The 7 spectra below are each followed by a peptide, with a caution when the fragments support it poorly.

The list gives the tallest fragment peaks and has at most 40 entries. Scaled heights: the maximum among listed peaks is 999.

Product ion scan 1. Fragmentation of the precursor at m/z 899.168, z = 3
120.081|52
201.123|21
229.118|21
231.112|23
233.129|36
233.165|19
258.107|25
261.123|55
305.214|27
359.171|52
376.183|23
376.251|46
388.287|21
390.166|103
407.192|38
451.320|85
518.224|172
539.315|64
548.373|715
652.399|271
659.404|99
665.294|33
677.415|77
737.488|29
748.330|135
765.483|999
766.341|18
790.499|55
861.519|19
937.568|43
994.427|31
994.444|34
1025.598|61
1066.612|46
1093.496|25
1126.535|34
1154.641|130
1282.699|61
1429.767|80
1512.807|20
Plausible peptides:
1. [TMTpro]-AYLIPYEQFTVEFLEPK[TMTpro] [99%]
Molecular formula: C118[13C]14H197N21[15N]4O34
Bond coverage: 14 of 16
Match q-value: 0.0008
Neutral mass: 2694.482 Da
Labelled peaks:
imm. F	120.08
int TV	201.12
int VE	229.12
int PY-CO	233.13
int EQ	258.11
int PY	261.12
whole tag	305.21
int VEF	376.18
b1+	376.25
int PYE	390.17
y1+	451.32
int PYEQ	518.22
b2+	539.32
y2+	548.37
b3+	652.40
y3-H2O+	659.40
int PYEQF	665.29
y3+	677.42
a4+	737.49
b4+	765.48
int PYEQFT	766.34
y4+	790.50
y5+	937.57
b6+	1025.60
y6+	1066.61
b7+	1154.64
b8+	1282.70
b9+	1429.77
b10-H2O+	1512.81

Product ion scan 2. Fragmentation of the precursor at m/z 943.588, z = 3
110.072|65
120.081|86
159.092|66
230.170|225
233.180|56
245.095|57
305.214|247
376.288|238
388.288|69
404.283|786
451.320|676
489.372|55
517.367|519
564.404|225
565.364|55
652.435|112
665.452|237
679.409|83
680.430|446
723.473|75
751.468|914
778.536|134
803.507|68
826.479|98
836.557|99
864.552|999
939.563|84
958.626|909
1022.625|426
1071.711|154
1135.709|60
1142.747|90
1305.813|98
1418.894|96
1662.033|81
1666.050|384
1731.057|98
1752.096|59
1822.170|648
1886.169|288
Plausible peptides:
1. [TMTpro]-FSFVDSRLLLLIAATVLLTK[TMTpro] [60%]
Neutral mass: 2827.742 Da
Labelled peaks:
imm. F	120.08
whole tag	305.21
y1+	451.32
y3+	665.45
y4+	778.54
y16++	1022.63

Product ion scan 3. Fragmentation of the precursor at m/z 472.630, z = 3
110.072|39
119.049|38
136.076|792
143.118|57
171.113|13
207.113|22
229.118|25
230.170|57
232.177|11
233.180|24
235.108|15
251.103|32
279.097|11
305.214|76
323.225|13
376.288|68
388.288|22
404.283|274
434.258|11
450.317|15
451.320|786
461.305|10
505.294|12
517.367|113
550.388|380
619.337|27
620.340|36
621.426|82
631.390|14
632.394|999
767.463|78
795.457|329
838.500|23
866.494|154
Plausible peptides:
1. [TMTpro]-VIDYAVK[TMTpro] [99%]
Molecular formula: C54[13C]14H112N10[15N]4O17
Bond coverage: 6 of 6
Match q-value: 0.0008
Neutral mass: 1414.868 Da
Labelled peaks:
imm. Y	136.08
int AV-CO	143.12
int AV	171.11
int YA-CO	207.11
int ID	229.12
int YA	235.11
int DY-CO	251.10
int DY	279.10
whole tag	305.21
a1+	376.29
b1+	404.28
y1+	451.32
b2+	517.37
y2+	550.39
y3+	621.43
b3+	632.39
y4-NH3+	767.46
b4+	795.46
a5+	838.50
b5+	866.49

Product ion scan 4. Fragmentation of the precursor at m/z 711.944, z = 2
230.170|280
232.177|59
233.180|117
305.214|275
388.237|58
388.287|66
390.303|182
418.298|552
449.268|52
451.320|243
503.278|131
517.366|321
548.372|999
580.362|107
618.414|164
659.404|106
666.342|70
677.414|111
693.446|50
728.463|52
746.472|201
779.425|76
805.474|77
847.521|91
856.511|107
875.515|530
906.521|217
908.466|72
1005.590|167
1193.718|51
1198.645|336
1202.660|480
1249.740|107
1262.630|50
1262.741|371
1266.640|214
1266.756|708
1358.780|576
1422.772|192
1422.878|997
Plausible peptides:
1. [TMTpro]-LVTQEPK[TMTpro] [99%]
Molecular formula: C52[13C]14H113N11[15N]4O18
Bond coverage: 6 of 6
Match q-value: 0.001
Neutral mass: 1421.873 Da
Labelled peaks:
whole tag	305.21
a1+	390.30
b1+	418.30
y1+	451.32
b2+	517.37
y2+	548.37
b3+	618.41
y3-H2O+	659.40
y3+	677.41
b4-H2O+	728.46
b4+	746.47
y4+	805.47
a5+	847.52
b5+	875.52
y5+	906.52
y6+	1005.59
p+	1422.88

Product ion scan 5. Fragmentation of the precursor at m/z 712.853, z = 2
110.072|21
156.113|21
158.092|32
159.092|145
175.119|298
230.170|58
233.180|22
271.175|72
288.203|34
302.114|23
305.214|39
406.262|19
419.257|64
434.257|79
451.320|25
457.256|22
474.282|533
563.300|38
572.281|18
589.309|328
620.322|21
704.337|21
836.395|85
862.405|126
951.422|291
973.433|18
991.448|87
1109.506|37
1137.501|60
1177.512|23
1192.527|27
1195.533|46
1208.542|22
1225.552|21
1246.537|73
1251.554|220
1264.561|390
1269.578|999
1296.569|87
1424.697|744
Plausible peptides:
1. [TMTpro]-EEGTDDWIR [99%]
Molecular formula: C55[13C]7H94N14[15N]2O22
Bond coverage: 8 of 8
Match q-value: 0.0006
Neutral mass: 1423.691 Da
Labelled peaks:
y1-NH3+	158.09
imm. W	159.09
y1+	175.12
y2-NH3+	271.18
y2+	288.20
int DW	302.11
whole tag	305.21
a1+	406.26
b1+	434.26
y3-NH3+	457.26
y3+	474.28
b2+	563.30
y4-NH3+	572.28
y4+	589.31
b3+	620.32
y5+	704.34
b5+	836.40
y7+	862.41
b6+	951.42
y8-H2O+	973.43
y8+	991.45
a7+	1109.51
b7+	1137.50
p+	1424.70

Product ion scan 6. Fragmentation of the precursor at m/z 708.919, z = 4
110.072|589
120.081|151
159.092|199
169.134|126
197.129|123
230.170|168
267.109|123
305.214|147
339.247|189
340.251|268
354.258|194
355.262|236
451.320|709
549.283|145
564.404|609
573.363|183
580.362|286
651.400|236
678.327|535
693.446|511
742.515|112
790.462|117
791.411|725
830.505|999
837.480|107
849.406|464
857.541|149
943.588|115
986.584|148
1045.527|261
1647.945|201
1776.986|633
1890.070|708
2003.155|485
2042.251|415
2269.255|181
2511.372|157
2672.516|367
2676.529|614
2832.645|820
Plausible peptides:
1. [TMTpro]-EDEIPVLK[TMTpro]DELIHELK[TMTpro] [99%]
Molecular formula: C110[13C]21H217N23[15N]6O38
Bond coverage: 10 of 15
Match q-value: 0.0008
Neutral mass: 2831.647 Da
Labelled peaks:
imm. H	110.07
int PV-CO	169.13
int PV	197.13
int HE	267.11
whole tag	305.21
y1+	451.32
b2+	549.28
y2+	564.40
b3+	678.33
y3+	693.45
int PVLK[TMTpro]	742.52
int LK[TMTpro]DE	790.46
b4+	791.41
y4+	830.51
int PVLK[TMTpro]D	857.54
y5+	943.59
int PVLK[TMTpro]DE	986.58
b9+	1647.95
b10+	1776.99
b11+	1890.07
b12+	2003.16
y12+	2042.25
b14+	2269.26
p+	2832.65

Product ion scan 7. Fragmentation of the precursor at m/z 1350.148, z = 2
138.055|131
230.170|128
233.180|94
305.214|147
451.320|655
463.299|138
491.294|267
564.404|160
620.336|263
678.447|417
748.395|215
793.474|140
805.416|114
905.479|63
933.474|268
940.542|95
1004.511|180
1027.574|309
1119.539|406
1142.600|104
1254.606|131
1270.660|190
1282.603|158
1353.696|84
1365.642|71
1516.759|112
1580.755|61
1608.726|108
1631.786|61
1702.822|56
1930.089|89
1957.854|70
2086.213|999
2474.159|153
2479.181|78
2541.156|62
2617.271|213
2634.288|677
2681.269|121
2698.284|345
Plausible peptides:
1. [TMTpro]-WEQGQADYM[Oxidation]GADSFDNIK[TMTpro] [99%]
Molecular formula: C106[13C]14H177N25[15N]4O39S
Bond coverage: 16 of 17
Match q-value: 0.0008
Neutral mass: 2698.281 Da
Labelled peaks:
whole tag	305.21
y1+	451.32
a1+	463.30
b1+	491.29
y2+	564.40
b2+	620.34
y3+	678.45
b3+	748.40
y4+	793.47
b4+	805.42
a5+	905.48
b5+	933.47
y5+	940.54
b6+	1004.51
y6+	1027.57
b7+	1119.54
y7+	1142.60
a8+	1254.61
y9+	1270.66
b8+	1282.60
y10-CH4SO+	1353.70
b9-CH4SO+	1365.64
y11-CH4SO+	1516.76
y11+	1580.76
b12-CH4SO+	1608.73
y12-CH4SO+	1631.79
y13-CH4SO+	1702.82
b15-CH4SO+	1957.85

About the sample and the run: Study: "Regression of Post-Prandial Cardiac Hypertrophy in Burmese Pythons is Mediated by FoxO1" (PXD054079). Sample: Python bivittatus. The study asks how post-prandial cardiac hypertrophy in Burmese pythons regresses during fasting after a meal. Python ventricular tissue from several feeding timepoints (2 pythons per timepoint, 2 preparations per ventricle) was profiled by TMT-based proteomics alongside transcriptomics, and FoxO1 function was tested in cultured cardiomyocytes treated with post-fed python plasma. Digested with trypsin. Instrument for these spectra: Q Exactive HF-X. Fragment m/z values are singly charged equivalents where a charge could be assigned, and as recorded otherwise.